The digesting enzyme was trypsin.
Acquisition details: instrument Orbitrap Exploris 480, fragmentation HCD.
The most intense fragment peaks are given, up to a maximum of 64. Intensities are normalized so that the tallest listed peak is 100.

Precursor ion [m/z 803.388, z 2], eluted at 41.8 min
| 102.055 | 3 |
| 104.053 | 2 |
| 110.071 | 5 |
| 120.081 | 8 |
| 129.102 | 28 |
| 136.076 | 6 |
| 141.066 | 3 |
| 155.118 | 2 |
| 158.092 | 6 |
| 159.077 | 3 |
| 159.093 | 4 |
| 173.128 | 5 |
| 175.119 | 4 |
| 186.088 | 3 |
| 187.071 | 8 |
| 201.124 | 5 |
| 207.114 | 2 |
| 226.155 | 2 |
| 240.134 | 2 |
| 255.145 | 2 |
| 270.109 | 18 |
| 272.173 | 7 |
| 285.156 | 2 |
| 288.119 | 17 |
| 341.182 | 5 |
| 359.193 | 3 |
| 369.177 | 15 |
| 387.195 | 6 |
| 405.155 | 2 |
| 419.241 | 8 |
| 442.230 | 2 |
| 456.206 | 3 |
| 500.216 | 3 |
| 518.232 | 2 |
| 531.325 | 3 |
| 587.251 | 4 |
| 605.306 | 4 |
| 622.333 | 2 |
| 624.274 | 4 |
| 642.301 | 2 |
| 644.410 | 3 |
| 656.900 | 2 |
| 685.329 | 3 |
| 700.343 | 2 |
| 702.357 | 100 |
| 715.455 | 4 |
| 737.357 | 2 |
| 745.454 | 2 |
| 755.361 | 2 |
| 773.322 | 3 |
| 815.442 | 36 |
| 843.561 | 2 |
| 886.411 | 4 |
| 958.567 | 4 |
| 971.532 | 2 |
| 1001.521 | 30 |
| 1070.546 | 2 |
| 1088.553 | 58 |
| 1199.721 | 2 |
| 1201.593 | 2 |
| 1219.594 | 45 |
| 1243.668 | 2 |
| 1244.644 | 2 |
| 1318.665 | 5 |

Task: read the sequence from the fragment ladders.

The precursor, m/z 803.388 with charge state 2+, has neutral mass 1604.761 Da.

y series, C-terminal residue first, counted from water plus a proton (19.018):
y1 175.119: +156.101 = R
y2 272.173: +97.054 = P
y3 419.241: +147.068 = F
y? 605.306: +186.065 = maybe W, or A + D, or E + G; order not shown
y? 702.357: +97.051 = P
y? 815.442: +113.085 = L/I
y? 1001.521: +186.079 = W
y? 1088.553: +87.032 = S
y? 1219.594: +131.041 = M
y? 1318.665: +99.071 = V
What is left from the last y ion to MH+: 287.10 = an open gap

b series (read from the N-terminus; start 1.007, a proton):
b? 187.071: +186.064 = maybe W, or A + D, or E + G; order not shown
b? 288.119: +101.048 = T
b? 518.232: +230.113 = maybe M + V; order not shown

Combined: [gap 186.064]TVMSWLP[gap 186.065]FPR. These steps give only the mass of each gap. Any L could be I.

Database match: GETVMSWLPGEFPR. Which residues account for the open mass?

186.064 = GE (calculated 186.064)
186.065 = GE (calculated 186.064)
Total: 1604.766 Da calculated, 1604.761 Da from the precursor.

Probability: 99%
Ions assigned: y1 (175.119) | y2 (272.173) | y3 (419.241) | y5 (605.306) | y6 (702.357) | y7 (815.442) | y8 (1001.521) | y9 (1088.553) | y10 (1219.594) | y11 (1318.665) | b2 (187.071) | b3 (288.119) | b5 (518.232) | y1-NH3 (158.092) | y2-NH3 (255.145) | y6-NH3 (685.329) | y9-H2O (1070.546) | y10-H2O (1201.593) | b3-H2O (270.109) | b4-H2O (369.177) | b5-H2O (500.216) | b6-H2O (587.251) | b7-H2O (773.322) | b8-H2O (886.411) | a2 (159.077) | TV-CO internal (173.128) | TV internal (201.124) | E immonium (102.055) | M immonium (104.053) | F immonium (120.081) | W immonium (159.093)